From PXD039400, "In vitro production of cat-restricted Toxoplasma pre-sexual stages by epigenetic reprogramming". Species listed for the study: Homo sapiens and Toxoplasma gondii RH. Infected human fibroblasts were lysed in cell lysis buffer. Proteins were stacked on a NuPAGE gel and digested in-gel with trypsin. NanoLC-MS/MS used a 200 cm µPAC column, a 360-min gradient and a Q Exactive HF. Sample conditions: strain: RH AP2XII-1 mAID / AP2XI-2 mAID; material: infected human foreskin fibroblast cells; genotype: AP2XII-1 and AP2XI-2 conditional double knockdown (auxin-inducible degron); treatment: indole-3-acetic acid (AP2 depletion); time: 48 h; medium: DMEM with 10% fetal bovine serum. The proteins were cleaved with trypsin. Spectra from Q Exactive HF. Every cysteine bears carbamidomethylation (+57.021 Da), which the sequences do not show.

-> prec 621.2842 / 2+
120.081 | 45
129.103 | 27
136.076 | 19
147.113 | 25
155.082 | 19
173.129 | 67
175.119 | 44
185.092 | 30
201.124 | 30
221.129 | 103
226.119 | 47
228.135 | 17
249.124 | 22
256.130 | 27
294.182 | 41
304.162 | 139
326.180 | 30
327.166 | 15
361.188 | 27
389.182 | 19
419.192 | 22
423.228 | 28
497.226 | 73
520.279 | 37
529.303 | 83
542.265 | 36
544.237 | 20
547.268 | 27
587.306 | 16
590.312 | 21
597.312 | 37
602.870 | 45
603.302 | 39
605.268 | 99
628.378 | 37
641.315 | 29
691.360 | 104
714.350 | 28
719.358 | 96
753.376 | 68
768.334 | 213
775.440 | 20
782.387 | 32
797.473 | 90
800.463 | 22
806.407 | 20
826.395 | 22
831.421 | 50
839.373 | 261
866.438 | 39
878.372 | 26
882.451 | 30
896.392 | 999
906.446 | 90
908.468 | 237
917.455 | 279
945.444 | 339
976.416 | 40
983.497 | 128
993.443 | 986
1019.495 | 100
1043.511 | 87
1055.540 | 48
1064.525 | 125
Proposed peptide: TFPGAYWDER, near certain
Molecular formula: C58H76N14O17
Precursor mass error: +2.1 ppm
Explained intensity: 53%
Cleavages seen: 8 of 9
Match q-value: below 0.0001
Measured neutral mass: 1240.554 Da
Explained peaks:
120.081 | 45 [imm F]
129.103 | 27 [n/a]
136.076 | 19 [imm Y]
147.113 | 25 [n/a]
155.082 | 19 [internal-PG]
173.129 | 67 [n/a]
175.119 | 44 [y1]
185.092 | 30 [n/a]
201.124 | 30 [n/a]
221.129 | 103 [a2]
226.119 | 47 [internal-PGA]
228.135 | 17 [n/a]
249.124 | 22 [b2]
256.130 | 27 [n/a]
294.182 | 41 [n/a]
304.162 | 139 [y2]
326.180 | 30 [n/a]
327.166 | 15 [n/a]
361.188 | 27 [n/a]
389.182 | 19 [internal-PGAY]
419.192 | 22 [y3]
423.228 | 28 [n/a]
497.226 | 73 [y8++]
520.279 | 37 [n/a]
529.303 | 83 [n/a]
542.265 | 36 [n/a]
544.237 | 20 [n/a]
547.268 | 27 [n/a]
587.306 | 16 [n/a]
590.312 | 21 [n/a]
597.312 | 37 [n/a]
602.870 | 45 [n/a]
603.302 | 39 [n/a]
605.268 | 99 [y4]
628.378 | 37 [n/a]
641.315 | 29 [n/a]
691.360 | 104 [n/a]
714.350 | 28 [n/a]
719.358 | 96 [n/a]
753.376 | 68 [n/a]
768.334 | 213 [y5]
775.440 | 20 [n/a]
782.387 | 32 [n/a]
797.473 | 90 [n/a]
800.463 | 22 [n/a]
806.407 | 20 [n/a]
826.395 | 22 [n/a]
831.421 | 50 [n/a]
839.373 | 261 [y6]
866.438 | 39 [n/a]
878.372 | 26 [y7-H2O]
882.451 | 30 [n/a]
896.392 | 999 [y7]
906.446 | 90 [n/a]
908.468 | 237 [n/a]
917.455 | 279 [n/a]
945.444 | 339 [n/a]
976.416 | 40 [y8-NH3]
983.497 | 128 [n/a]
993.443 | 986 [y8]
1019.495 | 100 [n/a]
1043.511 | 87 [n/a]
1055.540 | 48 [n/a]
1064.525 | 125 [n/a]